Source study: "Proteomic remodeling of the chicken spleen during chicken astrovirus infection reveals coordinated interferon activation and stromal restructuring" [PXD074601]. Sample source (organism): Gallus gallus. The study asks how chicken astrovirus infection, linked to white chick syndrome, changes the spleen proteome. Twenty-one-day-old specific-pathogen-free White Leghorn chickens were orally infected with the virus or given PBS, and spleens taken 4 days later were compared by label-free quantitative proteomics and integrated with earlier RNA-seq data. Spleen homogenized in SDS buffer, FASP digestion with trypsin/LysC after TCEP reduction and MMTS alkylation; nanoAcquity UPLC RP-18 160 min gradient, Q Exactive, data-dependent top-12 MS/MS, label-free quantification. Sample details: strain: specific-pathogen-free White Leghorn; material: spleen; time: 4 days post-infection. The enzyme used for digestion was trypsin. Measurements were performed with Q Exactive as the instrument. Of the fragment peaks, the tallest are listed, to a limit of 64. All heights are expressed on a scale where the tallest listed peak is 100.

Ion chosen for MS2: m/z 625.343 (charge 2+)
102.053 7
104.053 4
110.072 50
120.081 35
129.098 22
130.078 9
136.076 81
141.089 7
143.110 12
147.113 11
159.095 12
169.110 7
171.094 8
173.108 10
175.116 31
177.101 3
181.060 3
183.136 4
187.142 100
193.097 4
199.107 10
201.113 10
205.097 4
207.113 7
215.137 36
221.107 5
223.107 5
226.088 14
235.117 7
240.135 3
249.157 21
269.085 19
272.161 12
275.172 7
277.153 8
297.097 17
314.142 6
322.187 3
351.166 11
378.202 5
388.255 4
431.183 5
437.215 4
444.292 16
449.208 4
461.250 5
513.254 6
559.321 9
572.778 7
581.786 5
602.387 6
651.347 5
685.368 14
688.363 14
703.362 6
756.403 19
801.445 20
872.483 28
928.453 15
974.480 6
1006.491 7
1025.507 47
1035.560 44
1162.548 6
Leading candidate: TLYALEDGIVR - 99%
Formula: C56H92N14O18
Bond coverage: 6 of 10
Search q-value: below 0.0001
From protein: Mitochondrial ribosomal protein L27 (MRPL27, A0A8V1AEE6)
Residues: 136-146
Organism: Gallus gallus
Neutral mass: 1248.671 Da
Peak assignments: {"immonium Y": 136.076, "a2": 187.142, "b2": 215.137, "int(LY)": 277.153, "b3": 378.202, "y4": 444.292, "y5": 559.321, "y6": 688.363, "y7": 801.445, "y8": 872.483}
Probably mixed in: TLGYNVTLLGAK, charge 2, m/z 625.36; its peaks: y1 147.113, b3 272.161, y3 275.172, y4 388.255, y6 602.387